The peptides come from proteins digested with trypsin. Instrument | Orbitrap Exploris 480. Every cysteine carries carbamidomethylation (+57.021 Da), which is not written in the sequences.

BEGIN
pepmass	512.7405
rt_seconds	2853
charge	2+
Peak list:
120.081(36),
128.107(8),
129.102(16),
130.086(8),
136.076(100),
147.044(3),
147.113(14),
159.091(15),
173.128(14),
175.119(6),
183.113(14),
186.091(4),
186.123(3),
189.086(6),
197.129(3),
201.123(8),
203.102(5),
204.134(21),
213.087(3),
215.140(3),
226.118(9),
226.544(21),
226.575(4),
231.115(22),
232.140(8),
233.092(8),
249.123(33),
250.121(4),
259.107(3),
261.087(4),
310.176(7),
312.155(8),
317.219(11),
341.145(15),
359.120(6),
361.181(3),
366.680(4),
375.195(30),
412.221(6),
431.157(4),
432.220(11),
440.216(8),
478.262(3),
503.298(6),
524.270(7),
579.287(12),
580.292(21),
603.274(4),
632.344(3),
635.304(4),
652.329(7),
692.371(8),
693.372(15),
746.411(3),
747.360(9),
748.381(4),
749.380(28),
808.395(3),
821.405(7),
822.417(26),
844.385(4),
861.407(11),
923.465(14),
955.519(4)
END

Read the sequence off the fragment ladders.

The precursor is at m/z 512.7405, its charge is 2+, and its neutral mass is 1023.466 Da.

The y-ion series, read from the C-terminus, with a start of 19.018 (water plus a proton):
y1 147.113: +128.095 = K
y2 204.134: +57.021 = G
y3 317.219: +113.085 = L/I
y4 503.298: +186.079 = W
y5 632.344: +129.046 = E
y6 747.360: +115.016 = D
y7 861.407: +114.047 = N
Remaining mass between the last y ion and MH+: 163.07 = Y

It matches YNDEWLGK, which is 1023.466 Da by calculation. These steps cannot tell L from I.

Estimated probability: 99%
Assigned peaks: 147.11 -> y1 | 204.13 -> y2 | 317.22 -> y3 | 503.30 -> y4 | 632.34 -> y5 | 747.36 -> y6 | 861.41 -> y7 | 129.10 -> y1-H2O | 130.09 -> y1-NH3 | 186.12 -> y2-H2O | 844.39 -> y7-NH3 | 261.09 -> b2-NH3 | 250.12 -> a2 | 359.12 -> int. NDE | 431.16 -> int. DEW | 136.08 -> Imm-Y | 159.09 -> Imm-W
Probably co-isolated: VTELFAEGR (2+), giving 175.12 -> y1 | 201.12 -> b2 | 232.14 -> y2 | 361.18 -> y3 | 432.22 -> y4 | 579.29 -> y5 | 692.37 -> y6